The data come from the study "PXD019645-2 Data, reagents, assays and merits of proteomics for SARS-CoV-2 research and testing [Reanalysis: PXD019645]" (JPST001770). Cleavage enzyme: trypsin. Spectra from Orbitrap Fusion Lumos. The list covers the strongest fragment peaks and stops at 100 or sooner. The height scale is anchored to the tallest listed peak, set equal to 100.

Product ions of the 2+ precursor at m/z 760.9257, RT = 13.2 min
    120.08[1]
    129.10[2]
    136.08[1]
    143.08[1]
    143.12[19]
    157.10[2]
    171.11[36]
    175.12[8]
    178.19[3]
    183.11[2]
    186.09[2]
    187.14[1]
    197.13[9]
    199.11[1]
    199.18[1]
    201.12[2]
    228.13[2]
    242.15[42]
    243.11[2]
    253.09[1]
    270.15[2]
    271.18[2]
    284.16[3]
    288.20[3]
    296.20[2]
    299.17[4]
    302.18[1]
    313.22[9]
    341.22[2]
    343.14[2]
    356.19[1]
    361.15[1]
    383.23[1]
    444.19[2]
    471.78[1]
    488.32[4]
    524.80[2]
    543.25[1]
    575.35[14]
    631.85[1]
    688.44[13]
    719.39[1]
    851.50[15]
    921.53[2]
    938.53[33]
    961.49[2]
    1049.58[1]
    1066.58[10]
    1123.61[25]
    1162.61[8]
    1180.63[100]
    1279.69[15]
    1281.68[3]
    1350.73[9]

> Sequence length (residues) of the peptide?
It contains 15 residues.

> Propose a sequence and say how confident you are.
VAAVGGQSYLSSILR
Estimated confidence: near certain, 99%

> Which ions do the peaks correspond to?
129.10 int. VG-CO; 136.08 Y immonium; 143.08 int. AA; 143.12 a(2); 157.10 int. VG; 171.11 b(2); 175.12 y(1); 183.11 int. LS-H2O; 186.09 int. GQ; 201.12 int. LS; 228.13 int. AVG; 242.15 b(3); 243.11 int. GGQ; 271.18 y(2)-NH3; 288.20 y(2); 299.17 int. AAVG; 313.22 a(4); 341.22 b(4); 488.32 y(4); 524.80 y(9)-H2O++; 575.35 y(5); 688.44 y(6); 851.50 y(7); 938.53 y(8); 1066.58 y(9); 1123.61 y(10); 1180.63 y(11); 1279.69 y(12); 1350.73 y(13)

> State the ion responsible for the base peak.
The annotation at m/z 1180.63 is y(11), which stands for the last 11 residues (GGQSYLSSILR), charge 1+.

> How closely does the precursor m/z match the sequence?
Calculated m/z 760.9252 implies an error of +0.7 ppm.